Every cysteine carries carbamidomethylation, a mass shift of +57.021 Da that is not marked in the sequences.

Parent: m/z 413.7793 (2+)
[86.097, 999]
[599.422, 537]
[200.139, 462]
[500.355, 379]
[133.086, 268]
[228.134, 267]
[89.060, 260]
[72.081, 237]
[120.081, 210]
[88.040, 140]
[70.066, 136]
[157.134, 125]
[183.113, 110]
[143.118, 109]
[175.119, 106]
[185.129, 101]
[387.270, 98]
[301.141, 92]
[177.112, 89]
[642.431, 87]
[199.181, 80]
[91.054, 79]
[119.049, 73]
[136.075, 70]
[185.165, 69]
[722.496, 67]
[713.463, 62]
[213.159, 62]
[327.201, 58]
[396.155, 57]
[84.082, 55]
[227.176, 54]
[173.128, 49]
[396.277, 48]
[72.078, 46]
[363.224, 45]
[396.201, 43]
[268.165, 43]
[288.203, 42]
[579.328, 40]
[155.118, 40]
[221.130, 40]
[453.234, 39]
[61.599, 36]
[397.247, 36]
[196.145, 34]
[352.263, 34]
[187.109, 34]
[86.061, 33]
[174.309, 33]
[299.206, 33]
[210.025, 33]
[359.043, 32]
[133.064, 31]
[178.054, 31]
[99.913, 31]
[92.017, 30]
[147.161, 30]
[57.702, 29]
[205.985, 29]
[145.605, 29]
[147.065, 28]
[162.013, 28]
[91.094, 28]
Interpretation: INVIVLR
Chance of being right: 0.45
Other possibilities: LNVLVLR (confidence 0.45); NLVLLVR (confidence 0.10)
Neutral mass: 825.544 Da
Peak labels (top candidate): 175.119 y1, 288.203 y2, 387.270 y3, 500.355 y4, 599.422 y5, 713.463 y6, 228.134 b2, 327.201 b3, 200.139 a2, 299.206 a3, 185.165 internal VI-CO, 213.159 internal VI, 72.081 immonium V, 86.097 immonium L/I

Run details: Peptides were produced with trypsin as the protease. Note that the instrument was Q Exactive Plus.